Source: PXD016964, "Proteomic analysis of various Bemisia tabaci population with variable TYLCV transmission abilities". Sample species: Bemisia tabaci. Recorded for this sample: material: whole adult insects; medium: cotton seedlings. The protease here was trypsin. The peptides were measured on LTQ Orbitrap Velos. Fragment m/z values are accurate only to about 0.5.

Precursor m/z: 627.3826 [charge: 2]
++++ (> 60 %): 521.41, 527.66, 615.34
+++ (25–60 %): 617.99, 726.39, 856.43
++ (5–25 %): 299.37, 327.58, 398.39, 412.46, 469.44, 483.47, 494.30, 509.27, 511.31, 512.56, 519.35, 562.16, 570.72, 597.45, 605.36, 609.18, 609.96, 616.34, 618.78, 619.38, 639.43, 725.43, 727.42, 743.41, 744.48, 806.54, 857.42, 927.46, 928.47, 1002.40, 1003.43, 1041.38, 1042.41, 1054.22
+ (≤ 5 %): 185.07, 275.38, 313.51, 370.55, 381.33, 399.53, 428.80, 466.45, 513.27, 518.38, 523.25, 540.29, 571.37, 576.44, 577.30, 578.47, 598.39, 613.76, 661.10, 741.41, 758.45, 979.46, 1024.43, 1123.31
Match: LVNALQPGSVKK
Confidence: 0.99
Lower-ranked matches: none in contention
PTMs: none
Formula: C56H100N16O16
Mass error: +0.3 ppm
Explained intensity: 62%
Cleavages seen: 8 of 11
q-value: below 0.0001
Measured neutral mass: 1252.751 Da
Order not shown by the fragments: G8-V10
Labelled peaks:
a2	185.07
y6-H2O^2 or a3	299.37
b4-NH3	381.33
b4	398.39
b4 13C	399.53
y8^2	428.80
b5-NH3	494.30
b5	511.31
y5	518.38
y10^2	521.41
y11^2	570.72
y6-H2O	597.45
y6	615.34
y6 13C	616.34
precursor-H2O^2	617.99
b6	639.43
y7-H2O	725.43
y7-NH3	726.39
y7-NH3 13C	727.42
y7	743.41
y7 13C	744.48
y8	856.43
y8 13C	857.42
y9	927.46
y9 13C	928.47
b10	979.46
y10	1041.38
y10 13C	1042.41